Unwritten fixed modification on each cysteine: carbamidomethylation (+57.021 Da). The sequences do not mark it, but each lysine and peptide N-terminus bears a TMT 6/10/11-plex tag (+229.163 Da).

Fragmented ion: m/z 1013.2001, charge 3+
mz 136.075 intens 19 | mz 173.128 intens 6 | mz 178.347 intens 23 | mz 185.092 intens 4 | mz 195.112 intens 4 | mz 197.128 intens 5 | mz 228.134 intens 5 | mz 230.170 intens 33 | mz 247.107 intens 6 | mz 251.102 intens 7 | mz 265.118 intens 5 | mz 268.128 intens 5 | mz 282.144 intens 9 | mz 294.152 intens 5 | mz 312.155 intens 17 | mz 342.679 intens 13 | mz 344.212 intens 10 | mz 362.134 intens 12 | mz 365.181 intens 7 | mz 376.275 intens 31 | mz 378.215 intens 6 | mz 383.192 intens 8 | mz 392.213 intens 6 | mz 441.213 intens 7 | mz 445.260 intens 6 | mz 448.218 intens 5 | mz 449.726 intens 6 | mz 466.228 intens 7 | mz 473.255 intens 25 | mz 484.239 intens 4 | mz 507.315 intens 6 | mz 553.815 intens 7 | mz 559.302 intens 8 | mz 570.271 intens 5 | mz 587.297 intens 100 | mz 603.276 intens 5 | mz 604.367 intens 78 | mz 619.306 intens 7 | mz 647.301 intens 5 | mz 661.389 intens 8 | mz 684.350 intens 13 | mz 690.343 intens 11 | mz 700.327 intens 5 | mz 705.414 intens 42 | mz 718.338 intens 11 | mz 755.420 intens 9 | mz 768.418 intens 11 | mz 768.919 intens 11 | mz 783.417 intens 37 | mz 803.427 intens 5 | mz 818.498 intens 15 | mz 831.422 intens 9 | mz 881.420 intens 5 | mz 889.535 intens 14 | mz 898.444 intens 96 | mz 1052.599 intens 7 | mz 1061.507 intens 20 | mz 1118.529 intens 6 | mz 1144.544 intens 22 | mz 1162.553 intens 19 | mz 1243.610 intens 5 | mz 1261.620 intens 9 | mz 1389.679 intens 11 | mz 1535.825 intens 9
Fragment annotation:
376.275  y1 +K
507.315  y2 +M
604.367  y3 +P
705.414  y4 +T
818.498  y5 +I
889.535  y6 +A
1052.599  y7 +Y
1535.825  y12
768.418  y12++
344.212  b1 +N
473.255  b2 +E
587.297  b3 +N
684.350  b4 +P
783.417  b5 +V
898.444  b6 +D
1061.507  b7 +Y
1162.553  b8 +T
1261.620  b9 +V
1389.679  b10 +Q
570.271  b3-NH3
881.420  b6-NH3
1144.544  b8-H2O
1243.610  b9-H2O
445.260  a2
559.302  a3
755.420  a5
185.092  int PS
195.112  int PP
197.128  int PV
228.134  int VQ
247.107  int YT-H2O
265.118  int YT
282.144  int PPS
312.155  int PVD
383.192  int PPST
484.239  int PPSTT
647.301  int PPSTTY
136.075  Y immonium
230.170  cleaved tag
768.919  y12++ iso1
Proposed sequence: NENPVDYTVQIPPSTTYAITPMK
Certainty: secure
Chemical formula: C131[13C]8H219N29[15N]2O42S | Theoretical neutral mass: 3036.5884 Da | Error: -3.3 ppm | Backbone bonds with an ion: 18 of 22 | Neutral mass: 3036.578 Da | Residues whose order the peaks leave open: P12-T16

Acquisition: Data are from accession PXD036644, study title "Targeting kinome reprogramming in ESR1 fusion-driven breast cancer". The study covers Homo sapiens and Mus musculus. Experimental condition: material: patient-derived xenograft tumor; clinical group: ER-positive breast cancer; fraction: 04. Protein cleavage by trypsin. Fragmentation by HCD; spectra measured on LTQ Orbitrap.